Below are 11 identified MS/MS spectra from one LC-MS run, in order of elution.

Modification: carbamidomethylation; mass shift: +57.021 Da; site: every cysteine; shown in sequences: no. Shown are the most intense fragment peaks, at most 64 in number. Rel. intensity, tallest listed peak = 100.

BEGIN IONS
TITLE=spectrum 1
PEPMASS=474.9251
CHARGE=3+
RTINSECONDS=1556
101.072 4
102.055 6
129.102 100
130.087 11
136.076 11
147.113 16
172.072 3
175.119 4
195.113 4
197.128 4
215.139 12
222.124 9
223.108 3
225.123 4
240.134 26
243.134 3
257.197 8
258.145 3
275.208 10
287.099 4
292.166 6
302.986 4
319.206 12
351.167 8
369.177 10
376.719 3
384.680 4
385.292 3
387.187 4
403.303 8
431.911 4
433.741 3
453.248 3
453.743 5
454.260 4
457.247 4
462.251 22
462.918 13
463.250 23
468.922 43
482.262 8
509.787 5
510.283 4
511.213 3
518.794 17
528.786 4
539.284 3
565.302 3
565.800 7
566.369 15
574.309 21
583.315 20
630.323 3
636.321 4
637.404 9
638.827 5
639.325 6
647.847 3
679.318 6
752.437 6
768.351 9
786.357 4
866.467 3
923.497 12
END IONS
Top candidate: EKELGNDAYKKK
Confidence: 0.99
Neutral mass: 1421.753 Da
Annotation: 129.102 = y1-18, 468.922 = prec-18^3, 240.134 = b2-18, 462.251 = y8^2, 574.309 = y10-18^2, 583.315 = y10^2, 518.794 = y9^2, 147.113 = y1, 566.369 = y4, 215.139 = internal-EL-28, 319.206 = y5^2, 923.497 = y8, 130.087 = y1-17, 136.076 = Imm-Y, 369.177 = b3-18, 275.208 = y2, 637.404 = y5, 768.351 = b7-18, 482.262 = b4-18, 257.197 = y2-18, 403.303 = y3, 102.055 = a1, 752.437 = y6, 639.325 = b11^2 iso1, 292.166 = internal-YK, 638.827 = b11^2, 453.743 = y8-17^2, 509.787 = y9-18^2, 431.911 = y11^3, 384.680 = b7-18^2, 510.283 = y9-17^2, 225.123 = internal-EL-18, 387.187 = b3, 287.099 = internal-GND, 786.357 = b7, 453.248 = y8-18^2, 172.072 = internal-GN, 433.741 = y7^2, 376.719 = y6^2, 539.284 = b5-18, 243.134 = internal-EL, 385.292 = y3-18, 866.467 = y7, 258.145 = b2, 630.323 = b11-17^2

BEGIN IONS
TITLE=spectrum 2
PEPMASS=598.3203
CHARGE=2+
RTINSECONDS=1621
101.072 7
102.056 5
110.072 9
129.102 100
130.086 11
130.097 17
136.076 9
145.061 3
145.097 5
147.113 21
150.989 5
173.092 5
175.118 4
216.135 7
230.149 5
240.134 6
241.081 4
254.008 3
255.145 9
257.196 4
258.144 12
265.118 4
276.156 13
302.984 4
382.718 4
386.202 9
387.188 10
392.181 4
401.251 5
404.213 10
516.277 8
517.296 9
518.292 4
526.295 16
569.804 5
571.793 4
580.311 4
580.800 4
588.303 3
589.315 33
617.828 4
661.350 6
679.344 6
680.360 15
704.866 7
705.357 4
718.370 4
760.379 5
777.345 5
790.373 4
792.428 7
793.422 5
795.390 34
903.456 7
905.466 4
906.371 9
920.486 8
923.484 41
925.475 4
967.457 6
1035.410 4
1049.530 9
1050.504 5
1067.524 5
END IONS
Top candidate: GSKKDYIQEK
Confidence: 0.99
Neutral mass: 1194.626 Da
Annotation: 129.102 = y1-18, 923.484 = y7, 795.390 = y6, 589.315 = prec-18^2, 147.113 = y1, 526.295 = y8^2, 680.360 = y5, 276.156 = y2, 258.144 = y2-18, 130.086 = y1-17, 387.188 = y3-17, 404.213 = y3, 255.145 = b3-18, 1049.530 = b9, 517.296 = y4, 136.076 = Imm-Y, 386.202 = y3-18, 516.277 = b5, 920.486 = b8, 216.135 = internal-SK, 792.428 = b7, 101.072 = Imm-Q, 903.456 = b8-17, 679.344 = b6, 102.056 = Imm-E, 569.804 = y9^2, 401.251 = b4, 257.196 = internal-KK, 905.466 = y7-18, 392.181 = internal-DYI, 145.061 = b2

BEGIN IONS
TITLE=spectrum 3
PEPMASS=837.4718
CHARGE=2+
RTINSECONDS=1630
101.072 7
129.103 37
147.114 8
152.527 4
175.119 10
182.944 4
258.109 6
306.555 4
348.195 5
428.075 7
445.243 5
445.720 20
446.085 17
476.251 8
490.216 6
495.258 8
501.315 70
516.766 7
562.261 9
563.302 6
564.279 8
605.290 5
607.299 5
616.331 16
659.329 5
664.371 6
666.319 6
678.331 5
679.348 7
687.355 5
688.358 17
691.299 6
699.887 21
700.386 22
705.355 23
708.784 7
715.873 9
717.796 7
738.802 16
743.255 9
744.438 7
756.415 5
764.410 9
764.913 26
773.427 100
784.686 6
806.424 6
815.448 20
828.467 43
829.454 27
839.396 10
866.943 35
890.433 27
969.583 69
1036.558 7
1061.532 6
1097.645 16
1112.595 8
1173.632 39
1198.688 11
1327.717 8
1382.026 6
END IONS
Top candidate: KFAETQPKKDTPRK
Confidence: 0.99
Neutral mass: 1672.929 Da
Annotation: 773.427 = y13^2, 501.315 = y4, 969.583 = y8, 828.467 = prec-18^2, 1173.632 = b10, 129.103 = y1-18, 764.913 = y13-17^2, 705.355 = b6, 700.386 = y12^2 iso1, 699.887 = y12^2, 1097.645 = y9, 1198.688 = y10, 764.410 = b13^2, 1327.717 = y11, 147.114 = y1, 476.251 = b4, 744.438 = y6, 101.072 = Imm-Q, 664.371 = y11^2, 687.355 = b6-18

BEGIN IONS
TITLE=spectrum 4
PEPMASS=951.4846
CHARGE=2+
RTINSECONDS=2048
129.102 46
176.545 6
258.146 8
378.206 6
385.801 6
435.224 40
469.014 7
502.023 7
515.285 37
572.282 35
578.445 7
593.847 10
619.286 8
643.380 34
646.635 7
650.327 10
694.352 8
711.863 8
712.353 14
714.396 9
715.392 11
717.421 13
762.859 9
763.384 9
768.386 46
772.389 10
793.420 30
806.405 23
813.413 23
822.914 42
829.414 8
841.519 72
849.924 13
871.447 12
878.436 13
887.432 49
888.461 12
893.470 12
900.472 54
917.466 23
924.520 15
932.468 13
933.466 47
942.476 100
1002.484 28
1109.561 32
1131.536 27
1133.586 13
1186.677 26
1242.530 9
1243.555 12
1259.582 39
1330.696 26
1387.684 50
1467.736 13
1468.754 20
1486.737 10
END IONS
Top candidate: KESAVKQETESLHGSSGK
Confidence: 0.99
Neutral mass: 1900.955 Da
Annotation: 942.476 = prec-18^2, 900.472 = b8, 1387.684 = y13, 887.432 = y17^2, 129.102 = y1-18, 822.914 = y16^2, 435.224 = y5, 1259.582 = y12, 515.285 = b5, 572.282 = y6, 643.380 = b6, 1002.484 = y10, 1131.536 = y11, 1330.696 = b12, 806.405 = b15^2, 1468.754 = y14-18, 878.436 = b17^2, 1467.736 = b13, 849.924 = b16^2, 1486.737 = y14, 772.389 = y8, 694.352 = y13^2, 258.146 = b2

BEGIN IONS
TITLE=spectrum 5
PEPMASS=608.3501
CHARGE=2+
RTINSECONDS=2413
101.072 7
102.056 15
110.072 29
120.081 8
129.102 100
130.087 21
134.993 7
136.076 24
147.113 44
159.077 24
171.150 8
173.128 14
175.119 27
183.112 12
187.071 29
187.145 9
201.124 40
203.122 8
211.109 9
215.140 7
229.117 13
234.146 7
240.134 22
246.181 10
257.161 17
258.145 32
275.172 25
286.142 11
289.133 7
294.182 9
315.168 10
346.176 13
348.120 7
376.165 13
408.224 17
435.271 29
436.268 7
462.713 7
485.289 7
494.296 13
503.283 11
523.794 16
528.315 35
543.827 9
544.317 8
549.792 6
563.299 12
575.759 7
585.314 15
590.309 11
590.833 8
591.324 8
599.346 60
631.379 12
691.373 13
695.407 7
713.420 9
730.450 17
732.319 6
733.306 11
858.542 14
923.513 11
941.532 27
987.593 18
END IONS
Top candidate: EVEKVKLDQK
Confidence: 0.99
Neutral mass: 1214.686 Da
Annotation: 129.102 = y1-18, 599.346 = prec-18^2, 147.113 = y1, 201.124 = a2, 258.145 = y2-17, 941.532 = b8, 275.172 = y2, 130.087 = y1-17, 987.593 = y8, 730.450 = y6, 257.161 = y2-18, 102.056 = a1, 858.542 = y7, 494.296 = y8^2, 229.117 = b2, 631.379 = y5, 923.513 = b8-18, 503.283 = y4, 543.827 = y9^2, 211.109 = b2-18, 713.420 = b6, 101.072 = Imm-Q, 485.289 = y8-18^2, 695.407 = b6-18

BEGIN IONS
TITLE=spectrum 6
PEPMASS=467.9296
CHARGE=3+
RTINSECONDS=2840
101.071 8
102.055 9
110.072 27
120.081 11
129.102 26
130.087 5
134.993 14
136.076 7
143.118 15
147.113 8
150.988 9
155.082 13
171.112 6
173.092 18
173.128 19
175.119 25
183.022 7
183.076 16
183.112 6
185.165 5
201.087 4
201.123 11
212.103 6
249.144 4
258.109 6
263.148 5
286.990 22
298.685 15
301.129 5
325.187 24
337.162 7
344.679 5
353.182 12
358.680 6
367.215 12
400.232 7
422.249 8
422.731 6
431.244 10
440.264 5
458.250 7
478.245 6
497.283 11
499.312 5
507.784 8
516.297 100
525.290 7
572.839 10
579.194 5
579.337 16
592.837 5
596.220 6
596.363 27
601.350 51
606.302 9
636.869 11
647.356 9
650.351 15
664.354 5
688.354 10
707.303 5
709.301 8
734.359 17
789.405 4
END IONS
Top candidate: EAGLVAQHPPARR
Confidence: 0.99
Neutral mass: 1400.767 Da
Annotation: 516.297 = y9^2, 601.350 = y11^2, 596.363 = y5, 110.072 = Imm-H, 175.119 = y1, 173.092 = a2, 183.076 = b2-18, 579.337 = y5-17, 298.685 = y5^2, 143.118 = internal-GL-28, 353.182 = b4-18, 367.215 = y6^2, 636.869 = y12^2, 431.244 = y7^2, 572.839 = y10^2, 102.055 = a1, 101.071 = Imm-Q, 507.784 = y9-17^2, 422.249 = internal-PPAR, 337.162 = internal-AQH, 458.250 = y8-17^2, 422.731 = y7-17^2, 171.112 = internal-GL, 258.109 = b3, 499.312 = y4, 592.837 = y11-17^2, 201.087 = b2

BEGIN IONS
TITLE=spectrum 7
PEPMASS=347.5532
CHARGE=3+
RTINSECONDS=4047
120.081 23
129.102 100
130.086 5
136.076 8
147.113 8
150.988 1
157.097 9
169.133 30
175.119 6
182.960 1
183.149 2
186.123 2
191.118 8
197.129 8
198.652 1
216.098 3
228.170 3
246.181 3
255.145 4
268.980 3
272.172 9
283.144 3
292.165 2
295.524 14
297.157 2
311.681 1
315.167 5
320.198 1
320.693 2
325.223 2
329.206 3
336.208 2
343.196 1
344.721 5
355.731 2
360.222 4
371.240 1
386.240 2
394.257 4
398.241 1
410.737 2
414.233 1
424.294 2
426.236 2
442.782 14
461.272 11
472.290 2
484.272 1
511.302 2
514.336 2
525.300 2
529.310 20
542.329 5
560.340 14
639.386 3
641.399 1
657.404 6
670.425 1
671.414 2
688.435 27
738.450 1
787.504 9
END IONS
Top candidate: GVPVKVTNVK
Confidence: 0.99
Neutral mass: 1039.638 Da
Annotation: 129.102 = a2, 169.133 = internal-VP-28, 688.435 = y6, 560.340 = y5, 442.782 = y8^2, 295.524 = y8^3, 461.272 = y4, 787.504 = y7, 157.097 = b2, 147.113 = y1, 197.129 = internal-VP, 130.086 = y1-17, 542.329 = y5-18, 315.167 = internal-VTN, 344.721 = y6^2, 360.222 = y3, 394.257 = y7^2, 246.181 = y2, 216.098 = internal-TN, 228.170 = y2-18, 639.386 = internal-PVKVTN, 336.208 = y6-17^2, 325.223 = internal-PVK, 424.294 = internal-VPVK, 671.414 = y6-17, 297.157 = internal-VTN-18, 670.425 = y6-18, 343.196 = y3-17, 414.233 = internal-VTNV, 398.241 = b8^2

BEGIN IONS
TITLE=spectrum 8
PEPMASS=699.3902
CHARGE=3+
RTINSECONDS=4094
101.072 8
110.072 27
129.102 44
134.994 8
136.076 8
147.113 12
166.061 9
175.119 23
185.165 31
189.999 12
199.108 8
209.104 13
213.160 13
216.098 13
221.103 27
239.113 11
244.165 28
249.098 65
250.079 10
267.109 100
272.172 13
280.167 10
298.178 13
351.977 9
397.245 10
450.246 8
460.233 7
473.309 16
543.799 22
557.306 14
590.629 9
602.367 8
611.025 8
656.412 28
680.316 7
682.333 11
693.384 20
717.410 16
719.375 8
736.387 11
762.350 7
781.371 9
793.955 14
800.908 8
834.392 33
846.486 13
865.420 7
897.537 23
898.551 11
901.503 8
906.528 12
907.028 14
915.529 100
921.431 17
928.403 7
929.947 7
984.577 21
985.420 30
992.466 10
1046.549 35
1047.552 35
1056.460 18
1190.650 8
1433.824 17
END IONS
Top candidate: EHPTVVPSHKSPVLDTKPK
Confidence: 0.90
Neutral mass: 2095.149 Da
Annotation: 915.529 = y17^2, 267.109 = b2, 249.098 = b2-18, 129.102 = y1-18, 185.165 = internal-VL-28, 244.165 = y2, 110.072 = Imm-H, 897.537 = y8, 984.577 = y9, 693.384 = prec-18^3, 1433.824 = y13, 717.410 = y13^2, 473.309 = y4, 907.028 = y17-17^2, 298.178 = internal-PTV, 213.160 = internal-VL, 906.528 = y17-18^2, 147.113 = y1, 239.113 = a2, 280.167 = internal-PTV-18, 397.245 = internal-PTVV, 450.246 = internal-PSHK, 199.108 = internal-PT

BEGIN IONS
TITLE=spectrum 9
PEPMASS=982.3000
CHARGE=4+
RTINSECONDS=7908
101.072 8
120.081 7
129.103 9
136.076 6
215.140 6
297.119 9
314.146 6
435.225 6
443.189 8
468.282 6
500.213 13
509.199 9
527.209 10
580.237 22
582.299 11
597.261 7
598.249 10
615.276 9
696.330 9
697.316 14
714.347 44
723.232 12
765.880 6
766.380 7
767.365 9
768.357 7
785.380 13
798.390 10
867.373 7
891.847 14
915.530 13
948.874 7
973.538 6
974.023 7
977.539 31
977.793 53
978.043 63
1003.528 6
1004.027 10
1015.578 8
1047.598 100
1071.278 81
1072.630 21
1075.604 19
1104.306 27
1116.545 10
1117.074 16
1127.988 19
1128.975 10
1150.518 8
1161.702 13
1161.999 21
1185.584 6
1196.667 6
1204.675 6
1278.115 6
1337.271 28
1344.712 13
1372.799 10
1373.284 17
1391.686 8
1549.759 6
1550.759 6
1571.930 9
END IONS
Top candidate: QGQETAVAPSLVAPALNKPKKPLTSSSAAPQRPISTQR isolated at M+1
Confidence: 0.90
Neutral mass: 3925.171 Da (M+1 peak)
Annotation: 1047.598 = y30^3, 1071.278 = y31^3, 978.043 = prec-17^4 iso1, 977.793 = prec-17^4, 714.347 = b7, 977.539 = prec-18^4, 1337.271 = y25^2, 1104.306 = y32^3, 1127.988 = y33^3, 1075.604 = y20^2, 697.316 = b7-17, 891.847 = y25^3, 785.380 = b8, 915.530 = y26^3, 527.209 = b5-17, 598.249 = b6-17, 1372.799 = y26^2, 297.119 = b3-17, 615.276 = b6, 696.330 = b7-18, 767.365 = b8-18, 101.072 = a1, 443.189 = b4, 768.357 = b8-17, 597.261 = b6-18, 1196.667 = y22^2, 314.146 = b3, 215.140 = internal-LT, 468.282 = internal-PSLVA, 1204.675 = y35^3

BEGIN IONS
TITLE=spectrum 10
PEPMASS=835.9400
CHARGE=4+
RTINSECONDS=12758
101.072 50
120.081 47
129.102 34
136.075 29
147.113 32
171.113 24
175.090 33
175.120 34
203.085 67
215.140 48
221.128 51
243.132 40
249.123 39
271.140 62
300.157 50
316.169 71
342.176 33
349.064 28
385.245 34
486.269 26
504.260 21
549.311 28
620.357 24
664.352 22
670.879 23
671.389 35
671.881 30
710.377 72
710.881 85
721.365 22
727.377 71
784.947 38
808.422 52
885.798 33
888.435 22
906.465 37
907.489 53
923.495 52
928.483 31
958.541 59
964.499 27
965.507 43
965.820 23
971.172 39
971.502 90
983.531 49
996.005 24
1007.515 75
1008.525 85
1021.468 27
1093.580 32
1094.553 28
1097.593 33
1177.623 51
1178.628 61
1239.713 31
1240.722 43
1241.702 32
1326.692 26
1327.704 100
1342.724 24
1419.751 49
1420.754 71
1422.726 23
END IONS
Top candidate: MALLQEFASRPLGAAPQAEHQGLPVPGSPGGQK isolated at M+1
Confidence: 0.90
Neutral mass: 3339.731 Da (M+1 peak)
Annotation: 1327.704 = y27^2, 971.502 = y29^3 iso1, 316.169 = b3, 727.377 = y8, 203.085 = b2, 923.495 = y10, 808.422 = y9-18, 101.072 = Imm-Q, 120.081 = Imm-F, 971.172 = y29^3, 906.465 = y10-17, 129.102 = y1-18, 175.090 = a2, 147.113 = y1, 928.483 = y28^3, 486.269 = y5

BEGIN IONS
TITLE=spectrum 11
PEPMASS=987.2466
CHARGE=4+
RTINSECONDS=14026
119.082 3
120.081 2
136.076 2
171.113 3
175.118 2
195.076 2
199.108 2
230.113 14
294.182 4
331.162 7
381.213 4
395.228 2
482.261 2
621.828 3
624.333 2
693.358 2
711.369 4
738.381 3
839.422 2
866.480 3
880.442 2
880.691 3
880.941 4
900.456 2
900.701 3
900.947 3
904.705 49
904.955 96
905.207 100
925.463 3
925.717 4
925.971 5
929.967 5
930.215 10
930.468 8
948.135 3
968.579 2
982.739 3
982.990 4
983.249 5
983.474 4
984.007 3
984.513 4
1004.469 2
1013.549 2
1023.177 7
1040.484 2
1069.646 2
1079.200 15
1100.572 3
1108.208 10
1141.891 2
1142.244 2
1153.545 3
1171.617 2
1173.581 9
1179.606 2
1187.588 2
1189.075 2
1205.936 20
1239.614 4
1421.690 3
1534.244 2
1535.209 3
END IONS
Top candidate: TQTPPVSPAPQPTEERLPSSPVYEDAASFKAELSYR
Confidence: 0.90
Neutral mass: 3944.957 Da
Annotation: 905.207 = y33^4 iso2, 904.955 = y33^4 iso1, 904.705 = y33^4, 1205.936 = y33^3, 1079.200 = y29^3, 230.113 = b2, 1108.208 = y30^3, 930.215 = y34^4 iso1, 1173.581 = y32^3, 930.468 = y34^4 iso2, 1023.177 = y27^3, 331.162 = b3, 983.249 = prec-17^4 iso1, 929.967 = y34^4, 711.369 = b7, 982.990 = prec-17^4, 294.182 = internal-PPV, 1239.614 = y34^3, 381.213 = internal-PPVS, 1100.572 = y9, 738.381 = y6, 982.739 = prec-18^4, 866.480 = y7, 1421.690 = y25^2, 621.828 = y11^2, 948.135 = y25^3, 1534.244 = y27^2, 624.333 = b6, 136.076 = Imm-Y, 1013.549 = y8, 693.358 = b7-18, 1171.617 = y10, 175.118 = y1, 395.228 = internal-TPPV, 120.081 = Imm-F

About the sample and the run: The material is from Homo sapiens. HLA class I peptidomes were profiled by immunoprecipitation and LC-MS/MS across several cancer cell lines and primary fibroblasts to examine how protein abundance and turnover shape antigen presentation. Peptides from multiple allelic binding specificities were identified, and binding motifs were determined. Conditions of this sample: strain: HCC1937; material: cells; extract: HLA class I bound peptides (immunoprecipitation); method: Q Exactive. The data were collected using HCD fragmentation.